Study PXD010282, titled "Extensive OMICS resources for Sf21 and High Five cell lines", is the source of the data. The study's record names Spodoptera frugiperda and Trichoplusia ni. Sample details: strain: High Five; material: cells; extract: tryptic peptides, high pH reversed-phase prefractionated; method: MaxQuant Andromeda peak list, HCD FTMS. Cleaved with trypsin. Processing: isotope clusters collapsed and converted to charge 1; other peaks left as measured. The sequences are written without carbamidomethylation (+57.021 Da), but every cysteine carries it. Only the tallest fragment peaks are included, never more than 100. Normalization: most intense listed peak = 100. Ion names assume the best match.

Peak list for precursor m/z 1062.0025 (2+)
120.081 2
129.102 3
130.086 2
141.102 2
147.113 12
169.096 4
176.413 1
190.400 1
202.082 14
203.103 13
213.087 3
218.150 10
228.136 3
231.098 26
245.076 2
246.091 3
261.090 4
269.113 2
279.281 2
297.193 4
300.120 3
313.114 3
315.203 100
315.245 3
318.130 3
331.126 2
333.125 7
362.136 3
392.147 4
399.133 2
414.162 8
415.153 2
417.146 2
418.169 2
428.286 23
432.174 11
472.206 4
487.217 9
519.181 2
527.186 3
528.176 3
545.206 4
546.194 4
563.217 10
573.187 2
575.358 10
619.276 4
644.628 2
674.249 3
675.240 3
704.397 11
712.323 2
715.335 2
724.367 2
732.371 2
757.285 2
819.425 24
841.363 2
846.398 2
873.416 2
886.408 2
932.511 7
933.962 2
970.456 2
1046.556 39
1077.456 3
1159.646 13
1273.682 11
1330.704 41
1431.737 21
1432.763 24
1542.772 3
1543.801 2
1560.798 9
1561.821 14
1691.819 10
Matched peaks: 147.113: y(1)+ | 218.150: y(2)+ | 315.203: y(3)+ | 428.286: y(4)+ | 575.358: y(5)+ | 704.397: y(6)+ | 819.425: y(7)+ | 932.511: y(8)+ | 1046.556: y(9)+ | 1159.646: y(10)+ | 1273.682: y(11)+ | 1330.704: y(12)+ | 1431.737: y(13)+ | 1560.798: y(14)+ | 1691.819: y(15)+ | 231.098: b(2)+ | 318.130: b(3)+ | 432.174: b(4)+ | 563.217: b(5)+ | 1077.456: b(10)+ | 129.102: y(1)-H2O+ | 130.086: y(1)-NH3+ | 297.193: y(3)-H2O+ | 1542.772: y(14)-H2O+ | 213.087: b(2)-H2O+ | 300.120: b(3)-H2O+ | 414.162: b(4)-H2O+ | 415.153: b(4)-NH3+ | 545.206: b(5)-H2O+ | 546.194: b(5)-NH3+ | 674.249: b(6)-H2O+ | 203.103: a(2)+ | 141.102: internal-PA-CO | 169.096: internal-PA | 202.082: internal-SN | 228.136: internal-NI | 245.076: internal-DE | 246.091: internal-NM | 261.090: internal-ME | 313.114: internal-ESN-H2O | 331.126: internal-ESN | 333.125: internal-SNM | 362.136: internal-MET | 392.147: internal-DEF | 472.206: internal-NIDE | 120.081: immonium F
Candidate: TESNMETGNINIDEFLPAK
Confidence: 99%
PTMs: none; Elemental formula: C90H143N23O34S; Calculated mass: 2121.9888 Da; Explained intensity: 82%; Bonds covered: 17 of 18; Protein's organism: Trichoplusia ni; Measured neutral mass: 2121.990 Da; Residues the ladder does not order: T1-E2